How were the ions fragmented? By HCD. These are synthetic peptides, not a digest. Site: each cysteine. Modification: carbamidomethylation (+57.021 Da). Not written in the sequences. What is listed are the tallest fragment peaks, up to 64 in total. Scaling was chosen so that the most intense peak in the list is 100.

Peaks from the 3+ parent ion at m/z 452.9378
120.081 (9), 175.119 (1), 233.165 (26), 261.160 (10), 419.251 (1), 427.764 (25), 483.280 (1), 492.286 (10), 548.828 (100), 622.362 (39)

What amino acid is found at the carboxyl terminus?
That is arginine (R).

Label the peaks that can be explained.
y1 at 175.12, y7^2 at 427.76, y8^2 at 492.29, y9^2 at 548.83, y10^2 at 622.36, b2 at 261.16, y7-NH3^2 at 419.25, y8-H2O^2 at 483.28, a2 at 233.17, imm. F at 120.08

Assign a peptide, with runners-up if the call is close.
LFIEPRELLAR
Conf.: 99%

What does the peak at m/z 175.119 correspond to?
It is y1 at m/z 175.119: the last residue (R), charge 1+.